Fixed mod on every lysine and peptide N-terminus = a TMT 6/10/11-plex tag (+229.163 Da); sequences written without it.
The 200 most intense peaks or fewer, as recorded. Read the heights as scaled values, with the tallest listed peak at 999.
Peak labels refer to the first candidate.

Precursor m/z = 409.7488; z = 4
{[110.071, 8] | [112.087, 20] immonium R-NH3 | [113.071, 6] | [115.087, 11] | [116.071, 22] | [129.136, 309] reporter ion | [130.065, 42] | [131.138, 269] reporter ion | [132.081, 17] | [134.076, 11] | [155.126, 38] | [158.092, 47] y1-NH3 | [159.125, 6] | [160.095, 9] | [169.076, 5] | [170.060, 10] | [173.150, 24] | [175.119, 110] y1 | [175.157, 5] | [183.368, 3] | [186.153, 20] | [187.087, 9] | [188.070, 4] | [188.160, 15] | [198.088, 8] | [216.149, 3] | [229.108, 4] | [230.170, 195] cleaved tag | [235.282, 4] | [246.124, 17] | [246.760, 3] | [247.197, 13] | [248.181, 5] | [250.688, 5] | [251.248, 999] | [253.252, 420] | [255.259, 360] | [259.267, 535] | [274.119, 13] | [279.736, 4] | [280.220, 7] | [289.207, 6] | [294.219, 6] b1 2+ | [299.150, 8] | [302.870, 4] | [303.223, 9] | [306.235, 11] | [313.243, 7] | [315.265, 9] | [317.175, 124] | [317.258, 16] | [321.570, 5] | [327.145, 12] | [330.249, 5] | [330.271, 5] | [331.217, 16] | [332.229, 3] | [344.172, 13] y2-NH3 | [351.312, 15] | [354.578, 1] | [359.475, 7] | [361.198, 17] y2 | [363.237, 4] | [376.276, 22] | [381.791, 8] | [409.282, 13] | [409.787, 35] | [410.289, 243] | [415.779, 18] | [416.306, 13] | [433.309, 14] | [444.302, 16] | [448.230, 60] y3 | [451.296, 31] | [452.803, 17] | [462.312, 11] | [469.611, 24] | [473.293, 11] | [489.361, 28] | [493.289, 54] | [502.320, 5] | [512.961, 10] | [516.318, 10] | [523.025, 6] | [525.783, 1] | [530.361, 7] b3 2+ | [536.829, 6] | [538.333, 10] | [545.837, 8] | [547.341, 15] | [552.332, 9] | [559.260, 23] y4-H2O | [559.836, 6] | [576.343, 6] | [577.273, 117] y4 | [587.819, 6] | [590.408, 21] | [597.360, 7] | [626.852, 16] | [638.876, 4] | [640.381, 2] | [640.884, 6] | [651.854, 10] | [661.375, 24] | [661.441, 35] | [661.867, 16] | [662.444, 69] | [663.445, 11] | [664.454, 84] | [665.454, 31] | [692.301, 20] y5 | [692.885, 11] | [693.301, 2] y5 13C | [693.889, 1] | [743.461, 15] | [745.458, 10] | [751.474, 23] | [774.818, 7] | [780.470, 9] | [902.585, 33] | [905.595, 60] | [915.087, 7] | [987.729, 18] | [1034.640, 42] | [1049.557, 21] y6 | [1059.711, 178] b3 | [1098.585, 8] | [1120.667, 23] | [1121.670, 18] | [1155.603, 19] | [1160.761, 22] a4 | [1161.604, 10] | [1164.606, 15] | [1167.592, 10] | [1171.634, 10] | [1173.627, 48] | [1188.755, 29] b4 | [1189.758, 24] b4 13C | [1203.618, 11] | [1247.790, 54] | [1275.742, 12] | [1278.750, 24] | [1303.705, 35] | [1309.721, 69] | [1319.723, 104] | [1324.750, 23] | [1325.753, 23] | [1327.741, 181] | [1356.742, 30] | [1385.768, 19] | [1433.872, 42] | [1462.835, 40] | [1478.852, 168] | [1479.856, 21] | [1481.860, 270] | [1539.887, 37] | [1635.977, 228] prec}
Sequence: KKDESWR
Estimated confidence: probable
Explained intensity: 24%
Backbone bonds with an ion: 6 of 6
Protein's organism: Pisum sativum
Stretches of unproven order: none

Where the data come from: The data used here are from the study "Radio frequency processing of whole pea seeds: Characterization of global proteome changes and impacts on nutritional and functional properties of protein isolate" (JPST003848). Organism(s): Lathyrus oleraceus subsp. oleraceus. Digestion of the proteins employed trypsin. Instrument of acquisition: Q Exactive.